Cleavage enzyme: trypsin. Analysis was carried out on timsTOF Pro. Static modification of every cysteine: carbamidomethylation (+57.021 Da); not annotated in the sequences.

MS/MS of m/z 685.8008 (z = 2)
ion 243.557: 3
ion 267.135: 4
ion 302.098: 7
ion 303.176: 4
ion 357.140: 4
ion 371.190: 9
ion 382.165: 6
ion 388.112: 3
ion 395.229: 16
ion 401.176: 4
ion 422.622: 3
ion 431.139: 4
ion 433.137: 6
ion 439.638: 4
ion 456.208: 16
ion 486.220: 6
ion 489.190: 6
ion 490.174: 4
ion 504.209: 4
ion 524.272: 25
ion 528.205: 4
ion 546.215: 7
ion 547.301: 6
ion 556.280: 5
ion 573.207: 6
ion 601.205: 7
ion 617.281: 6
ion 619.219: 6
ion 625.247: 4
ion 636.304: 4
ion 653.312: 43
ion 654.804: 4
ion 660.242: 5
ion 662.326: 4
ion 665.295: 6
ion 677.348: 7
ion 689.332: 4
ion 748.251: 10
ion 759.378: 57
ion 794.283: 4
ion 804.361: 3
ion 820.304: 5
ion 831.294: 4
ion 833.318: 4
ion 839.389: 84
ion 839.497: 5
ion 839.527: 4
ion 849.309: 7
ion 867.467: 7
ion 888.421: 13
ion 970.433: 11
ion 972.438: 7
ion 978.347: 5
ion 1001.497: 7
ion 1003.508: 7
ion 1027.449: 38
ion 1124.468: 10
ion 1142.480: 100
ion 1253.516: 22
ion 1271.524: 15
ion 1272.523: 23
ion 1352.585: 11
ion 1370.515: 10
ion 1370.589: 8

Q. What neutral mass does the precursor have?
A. 1369.587 Da = 2 × (m/z − 1.00728).

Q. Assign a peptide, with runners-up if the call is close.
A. VEDGMWEETFK, probability 0.99

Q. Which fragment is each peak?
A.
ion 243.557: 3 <none>
ion 267.135: 4 <none>
ion 302.098: 7 <EDG internal>
ion 303.176: 4 <none>
ion 357.140: 4 <none>
ion 371.190: 9 <none>
ion 382.165: 6 <none>
ion 388.112: 3 <none>
ion 395.229: 16 <y3>
ion 401.176: 4 <none>
ion 422.622: 3 <none>
ion 431.139: 4 <none>
ion 433.137: 6 <EDGM internal>
ion 439.638: 4 <none>
ion 456.208: 16 <none>
ion 486.220: 6 <none>
ion 489.190: 6 <none>
ion 490.174: 4 <DGMW internal>
ion 504.209: 4 <none>
ion 524.272: 25 <y4>
ion 528.205: 4 <none>
ion 546.215: 7 <WEET internal>
ion 547.301: 6 <none>
ion 556.280: 5 <none>
ion 573.207: 6 <none>
ion 601.205: 7 <none>
ion 617.281: 6 <none>
ion 619.219: 6 <none>
ion 625.247: 4 <none>
ion 636.304: 4 <none>
ion 653.312: 43 <y5>
ion 654.804: 4 <none>
ion 660.242: 5 <none>
ion 662.326: 4 <none>
ion 665.295: 6 <none>
ion 677.348: 7 <none>
ion 689.332: 4 <none>
ion 748.251: 10 <none>
ion 759.378: 57 <none>
ion 794.283: 4 <none>
ion 804.361: 3 <none>
ion 820.304: 5 <none>
ion 831.294: 4 <none>
ion 833.318: 4 <none>
ion 839.389: 84 <y6>
ion 839.497: 5 <none>
ion 839.527: 4 <none>
ion 849.309: 7 <none>
ion 867.467: 7 <none>
ion 888.421: 13 <none>
ion 970.433: 11 <y7>
ion 972.438: 7 <none>
ion 978.347: 5 <none>
ion 1001.497: 7 <none>
ion 1003.508: 7 <none>
ion 1027.449: 38 <y8>
ion 1124.468: 10 <y9-H2O>
ion 1142.480: 100 <y9>
ion 1253.516: 22 <y10-H2O>
ion 1271.524: 15 <y10>
ion 1272.523: 23 <y10 13C>
ion 1352.585: 11 <none>
ion 1370.515: 10 <none>
ion 1370.589: 8 <prec>